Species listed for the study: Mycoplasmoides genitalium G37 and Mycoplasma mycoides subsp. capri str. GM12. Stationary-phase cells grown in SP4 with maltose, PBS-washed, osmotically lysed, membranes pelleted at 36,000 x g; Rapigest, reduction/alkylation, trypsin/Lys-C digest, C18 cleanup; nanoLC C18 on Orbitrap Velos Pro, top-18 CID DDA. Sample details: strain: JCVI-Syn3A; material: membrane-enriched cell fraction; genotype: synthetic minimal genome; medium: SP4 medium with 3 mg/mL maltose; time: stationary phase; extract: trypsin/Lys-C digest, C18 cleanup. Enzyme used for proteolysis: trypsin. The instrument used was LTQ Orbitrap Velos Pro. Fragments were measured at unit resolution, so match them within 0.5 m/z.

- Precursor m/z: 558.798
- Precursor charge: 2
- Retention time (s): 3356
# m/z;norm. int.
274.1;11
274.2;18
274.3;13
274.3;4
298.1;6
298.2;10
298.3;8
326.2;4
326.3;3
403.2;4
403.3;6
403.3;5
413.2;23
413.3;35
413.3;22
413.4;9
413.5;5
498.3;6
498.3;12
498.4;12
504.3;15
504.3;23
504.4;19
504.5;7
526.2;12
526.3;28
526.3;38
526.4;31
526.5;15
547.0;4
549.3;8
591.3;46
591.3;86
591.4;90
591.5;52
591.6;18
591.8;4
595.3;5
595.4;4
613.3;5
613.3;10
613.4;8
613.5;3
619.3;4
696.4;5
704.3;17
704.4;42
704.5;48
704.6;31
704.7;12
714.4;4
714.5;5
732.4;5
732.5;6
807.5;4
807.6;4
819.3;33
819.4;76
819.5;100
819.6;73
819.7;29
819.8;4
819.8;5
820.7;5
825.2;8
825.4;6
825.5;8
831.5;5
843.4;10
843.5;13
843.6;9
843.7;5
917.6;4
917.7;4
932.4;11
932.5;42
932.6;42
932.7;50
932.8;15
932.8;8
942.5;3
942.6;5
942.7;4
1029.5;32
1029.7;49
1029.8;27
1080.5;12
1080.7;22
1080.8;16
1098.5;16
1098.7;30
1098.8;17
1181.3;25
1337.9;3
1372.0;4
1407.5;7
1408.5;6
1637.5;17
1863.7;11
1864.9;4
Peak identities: 274.2 y2; 298.2 b3; 403.3 y3; 413.3 b4; 498.3 a5; 504.3 y4; 526.3 b5; 591.4 y5; 595.3 b6-H2O; 613.3 b6; 696.4 b7-H2O; 704.5 y6; 714.5 b7; 819.5 y7; 825.5 b8-H2O; 843.5 b8; 932.7 y8; 942.6 b9; 1029.7 y9
Sequences that fit:
1) SPIDISTEVR: 0.99
Mods: none | Molecular formula: C47H81N13O18 | Calculated monoisotopic mass: 1115.5823 Da | Intensity explained: 29% | Backbone bonds with an ion: 9 of 9 | Protein match: DNA topoisomerase (ATP-hydrolyzing) (gyrA, A0AAE2EHM6) | Neutral mass: 1115.581 Da | Peptide ends: one end was not made by the enzyme | Order not fixed by the main ion series: none